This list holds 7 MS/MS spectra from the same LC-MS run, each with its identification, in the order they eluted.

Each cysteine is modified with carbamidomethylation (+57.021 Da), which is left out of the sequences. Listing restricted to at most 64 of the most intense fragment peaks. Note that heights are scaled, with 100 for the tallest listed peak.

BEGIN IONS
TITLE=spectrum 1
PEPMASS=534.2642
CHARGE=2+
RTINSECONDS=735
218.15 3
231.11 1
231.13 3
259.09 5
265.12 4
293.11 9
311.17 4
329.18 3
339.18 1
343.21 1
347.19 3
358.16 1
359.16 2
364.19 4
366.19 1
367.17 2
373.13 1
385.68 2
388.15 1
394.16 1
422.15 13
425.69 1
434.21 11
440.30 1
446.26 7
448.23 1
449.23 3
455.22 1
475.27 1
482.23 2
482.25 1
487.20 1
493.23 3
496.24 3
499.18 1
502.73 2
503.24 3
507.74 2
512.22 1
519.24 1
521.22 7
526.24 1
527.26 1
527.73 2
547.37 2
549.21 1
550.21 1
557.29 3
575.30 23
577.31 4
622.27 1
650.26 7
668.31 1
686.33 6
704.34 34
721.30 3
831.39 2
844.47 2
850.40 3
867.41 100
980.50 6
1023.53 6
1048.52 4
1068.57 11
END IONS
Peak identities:
ion	m/z
y(2)+	218.15
internal-EE	259.09
internal-YE	293.11
y(3)-H2O+	329.18
y(3)+	347.19
internal-EEV	358.16
b(3)+	364.19
internal-YEE	422.15
y(7)-NH3++	425.69
y(7)++	434.21
y(4)+	446.26
y(8)-NH3++	482.23
internal-EEVE	487.20
b(4)+	493.23
internal-YEEV	521.22
y(5)-H2O+	557.29
y(5)+	575.30
b(5)+	622.27
y(6)-H2O+	686.33
y(6)+	704.34
b(7)+	850.40
y(7)+	867.41
y(8)+	980.50
Peptide candidates:
- SIYEEVEAK (99%)

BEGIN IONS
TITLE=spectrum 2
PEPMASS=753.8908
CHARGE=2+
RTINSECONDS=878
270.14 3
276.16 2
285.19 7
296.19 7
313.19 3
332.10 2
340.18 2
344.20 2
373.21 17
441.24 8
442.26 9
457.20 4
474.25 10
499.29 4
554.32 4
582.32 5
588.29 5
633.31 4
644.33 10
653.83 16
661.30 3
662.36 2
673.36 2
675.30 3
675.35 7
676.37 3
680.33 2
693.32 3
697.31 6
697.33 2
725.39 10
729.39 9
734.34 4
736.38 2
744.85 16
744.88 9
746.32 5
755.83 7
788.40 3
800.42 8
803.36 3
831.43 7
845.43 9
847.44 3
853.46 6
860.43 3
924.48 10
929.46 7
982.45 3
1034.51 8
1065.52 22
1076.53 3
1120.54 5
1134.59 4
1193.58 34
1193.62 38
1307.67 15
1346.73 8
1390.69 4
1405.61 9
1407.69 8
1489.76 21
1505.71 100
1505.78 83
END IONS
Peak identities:
ion	m/z
y(2)+	276.16
b(3)-H2O+	296.19
y(3)+	373.21
b(4)+	442.26
y(4)+	474.25
b(5)+	499.29
y(11)-H2O++	588.29
y(12)++	653.83
b(6)+	662.36
p-H2O++	744.88
y(7)+	788.40
y(8)+	845.43
y(10)+	1065.52
b(11)+	1134.59
y(11)+	1193.58
y(13)-NH3+	1390.69
y(13)+	1407.69
Peptide candidates:
- VTLQGYGNSLTPEK (99%)

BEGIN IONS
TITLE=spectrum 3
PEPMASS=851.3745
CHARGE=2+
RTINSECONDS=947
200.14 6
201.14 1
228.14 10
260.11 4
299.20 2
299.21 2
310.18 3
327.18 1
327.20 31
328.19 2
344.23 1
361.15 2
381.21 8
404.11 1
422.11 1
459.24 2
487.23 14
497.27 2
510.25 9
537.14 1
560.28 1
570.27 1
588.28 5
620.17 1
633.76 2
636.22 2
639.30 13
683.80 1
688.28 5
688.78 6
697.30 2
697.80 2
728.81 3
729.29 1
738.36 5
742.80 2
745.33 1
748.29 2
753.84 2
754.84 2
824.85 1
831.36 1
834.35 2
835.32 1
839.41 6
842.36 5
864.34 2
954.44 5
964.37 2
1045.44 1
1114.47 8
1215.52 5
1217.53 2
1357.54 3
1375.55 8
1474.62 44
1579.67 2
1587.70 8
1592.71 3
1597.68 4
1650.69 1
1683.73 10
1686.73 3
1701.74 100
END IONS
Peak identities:
ion	m/z
a(2)+	200.14
b(2)+	228.14
internal-VC	260.11
a(3)+	299.21
b(3)-NH3+	310.18
b(3)+	327.20
internal-VCT	361.15
y(3)+	381.21
internal-CTC-H2O	404.11
internal-CTC	422.11
a(4)+	459.24
b(4)+	487.23
y(4)+	510.25
internal-CTCD	537.14
a(5)+	560.28
b(5)-H2O+	570.27
b(5)+	588.28
y(5)+	639.30
y(11)++	688.28
y(11)++ M+1	688.78
y(12)-H2O++	728.81
y(12)-NH3++	729.29
y(6)+	738.36
y(7)+	839.41
p-H2O++	842.36
y(8)+	954.44
b(9)-H2O+	1045.44
y(9)+	1114.47
y(10)+	1215.52
y(11)-H2O+	1357.54
y(11)+	1375.55
y(12)+	1474.62
y(13)+	1587.70
p+	1701.74
Peptide candidates:
- NLVCTCDTVEEFSK (99%)

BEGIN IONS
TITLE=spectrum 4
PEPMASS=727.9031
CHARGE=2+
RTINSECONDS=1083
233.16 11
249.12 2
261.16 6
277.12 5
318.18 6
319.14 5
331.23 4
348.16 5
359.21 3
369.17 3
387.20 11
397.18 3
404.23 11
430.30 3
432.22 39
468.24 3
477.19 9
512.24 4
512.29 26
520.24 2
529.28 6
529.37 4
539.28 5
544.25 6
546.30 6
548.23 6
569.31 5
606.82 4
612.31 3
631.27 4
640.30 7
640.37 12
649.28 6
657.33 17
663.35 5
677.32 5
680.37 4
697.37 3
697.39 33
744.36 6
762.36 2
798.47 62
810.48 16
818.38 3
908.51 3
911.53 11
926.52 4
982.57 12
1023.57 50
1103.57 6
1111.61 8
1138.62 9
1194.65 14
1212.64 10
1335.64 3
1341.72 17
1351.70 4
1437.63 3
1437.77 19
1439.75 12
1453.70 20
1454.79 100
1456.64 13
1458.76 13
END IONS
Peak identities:
ion	m/z
a(2)+	233.16
b(2)+	261.16
b(3)+	318.18
internal-FGN	319.14
y(3)+	331.23
internal-PGDV	369.17
internal-GNPQ	397.18
a(4)+	404.23
y(4)+	430.30
b(4)+	432.22
internal-PGDVV	468.24
b(5)-NH3+	512.24
y(10)++	512.29
b(5)+	529.28
y(5)+	529.37
internal-PGDVVA	539.28
y(11)++	569.31
b(6)-NH3+	640.30
b(6)+	657.33
y(8)+	798.47
y(9)-H2O+	908.51
y(9)+	926.52
y(10)+	1023.57
y(12)+	1194.65
y(13)+	1341.72
p+	1454.79
Peptide candidates:
- IFGNPQPGDVVALK (99%)

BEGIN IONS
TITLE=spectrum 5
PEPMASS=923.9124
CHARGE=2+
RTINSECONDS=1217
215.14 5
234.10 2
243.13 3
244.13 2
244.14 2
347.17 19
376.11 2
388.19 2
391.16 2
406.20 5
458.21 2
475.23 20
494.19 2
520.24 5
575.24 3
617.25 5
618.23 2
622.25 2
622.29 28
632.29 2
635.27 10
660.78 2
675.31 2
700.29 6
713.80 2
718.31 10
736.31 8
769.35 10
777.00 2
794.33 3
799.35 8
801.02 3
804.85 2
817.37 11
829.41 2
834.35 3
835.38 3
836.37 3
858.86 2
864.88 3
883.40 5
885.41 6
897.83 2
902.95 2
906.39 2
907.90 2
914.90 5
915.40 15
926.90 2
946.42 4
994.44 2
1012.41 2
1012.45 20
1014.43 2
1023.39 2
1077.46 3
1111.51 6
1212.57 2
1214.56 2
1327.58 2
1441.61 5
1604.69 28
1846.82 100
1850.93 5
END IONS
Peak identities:
ion	m/z
a(2)+	215.14
b(2)+	243.13
y(3)+	347.17
b(3)-H2O+	388.19
internal-ENF	391.16
b(3)+	406.20
y(4)+	475.23
internal-YNDT	494.19
b(4)+	520.24
b(5)-H2O+	617.25
y(5)+	622.29
b(5)+	635.27
b(6)-H2O+	718.31
b(6)+	736.31
y(6)+	769.35
y(13)-NH3++	794.33
b(7)-H2O+	817.37
b(7)+	835.38
y(7)+	883.40
p-H2O++	914.90
p-NH3++	915.40
b(8)-H2O+	946.42
y(8)-H2O+	994.44
y(8)+	1012.45
y(9)+	1111.51
y(10)+	1212.57
y(11)+	1327.58
y(13)+	1604.69
p+	1846.82
Peptide candidates:
- EIYNDTVENFFQGDR (99%)

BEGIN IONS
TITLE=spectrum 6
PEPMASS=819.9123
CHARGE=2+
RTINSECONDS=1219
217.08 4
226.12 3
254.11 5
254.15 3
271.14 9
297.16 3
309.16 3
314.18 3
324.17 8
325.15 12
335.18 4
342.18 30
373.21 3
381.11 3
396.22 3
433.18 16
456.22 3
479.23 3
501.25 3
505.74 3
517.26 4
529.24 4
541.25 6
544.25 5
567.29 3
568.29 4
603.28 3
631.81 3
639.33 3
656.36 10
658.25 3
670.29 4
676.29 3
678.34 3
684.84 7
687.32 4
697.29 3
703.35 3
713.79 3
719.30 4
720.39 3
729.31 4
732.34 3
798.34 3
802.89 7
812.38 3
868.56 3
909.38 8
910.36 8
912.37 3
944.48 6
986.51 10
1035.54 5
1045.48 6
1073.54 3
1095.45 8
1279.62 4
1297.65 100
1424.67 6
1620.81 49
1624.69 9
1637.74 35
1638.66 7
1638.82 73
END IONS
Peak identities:
ion	m/z
b(3)-NH3+	254.11
b(3)+	271.14
b(4)-H2O+	324.17
b(4)-NH3+	325.15
y(3)+	335.18
b(4)+	342.18
b(6)-NH3+	479.23
internal-PGAQF	501.25
b(7)+	567.29
y(12)++	684.84
internal-PGAQFW	687.32
y(7)+	944.48
y(11)-H2O+	1279.62
y(11)+	1297.65
p+	1638.82
Peptide candidates:
- QAAAPGAQFWYLSTK (90%)

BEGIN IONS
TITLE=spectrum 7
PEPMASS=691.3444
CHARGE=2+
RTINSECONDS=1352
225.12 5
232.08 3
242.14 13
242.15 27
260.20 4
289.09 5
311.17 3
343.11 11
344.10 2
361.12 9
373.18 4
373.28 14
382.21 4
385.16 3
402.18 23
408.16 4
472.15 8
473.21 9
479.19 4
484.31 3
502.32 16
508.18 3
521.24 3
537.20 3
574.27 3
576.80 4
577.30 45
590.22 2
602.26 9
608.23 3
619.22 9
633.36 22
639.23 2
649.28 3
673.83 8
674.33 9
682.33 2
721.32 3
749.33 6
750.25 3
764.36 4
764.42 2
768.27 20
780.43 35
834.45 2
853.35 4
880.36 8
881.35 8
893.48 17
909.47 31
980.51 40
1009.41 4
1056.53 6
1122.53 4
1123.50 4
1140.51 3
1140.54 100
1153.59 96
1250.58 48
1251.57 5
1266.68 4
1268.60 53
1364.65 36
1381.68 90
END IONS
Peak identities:
ion	m/z
b(2)-NH3+	225.12
internal-CA	232.08
b(2)+	242.15
y(2)+	260.20
internal-QC	289.09
internal-CAE	361.12
y(3)+	373.28
y(6)-NH3++	382.21
b(3)-NH3+	385.16
b(3)+	402.18
internal-EFM	408.16
b(4)+	473.21
y(4)-H2O+	484.31
y(4)+	502.32
internal-FMEL	521.24
internal-EFME	537.20
a(5)+	574.27
b(5)+	602.26
y(5)+	633.36
p-H2O++	682.33
b(6)+	749.33
y(6)+	780.43
b(7)+	880.36
y(7)+	909.47
y(8)+	980.51
b(8)+	1009.41
y(9)-H2O+	1122.53
y(9)-NH3+	1123.50
y(9)+	1140.54
y(10)-H2O+	1250.58
y(10)-NH3+	1251.57
y(10)+	1268.60
p+	1381.68
Peptide candidates:
- LQCAEFMELLK (99%)

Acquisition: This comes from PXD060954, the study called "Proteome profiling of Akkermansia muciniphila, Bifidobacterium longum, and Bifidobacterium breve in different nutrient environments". Species sampled: Akkermansia muciniphila ATCC BAA-835. The study asks how glycans shape growth and protein expression of Akkermansia muciniphila, Bifidobacterium breve and Bifidobacterium longum in monoculture and pairwise co-culture. Cultures were grown anaerobically for 24 h in BHI base medium alone or with glucose + N-acetylglucosamine, mucin or arabinoxylan, with three biological replicates each, and analysed by label-free proteomics. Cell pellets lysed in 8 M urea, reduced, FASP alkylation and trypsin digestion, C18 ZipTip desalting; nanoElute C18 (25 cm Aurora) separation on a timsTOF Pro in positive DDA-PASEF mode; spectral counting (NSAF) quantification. Sample conditions: strain: ATCC BAA-835; treatment: monoculture; medium: BHI base medium; material: cell pellet; time: 24 h. Protein cleavage by trypsin. Analysis was carried out on timsTOF Pro.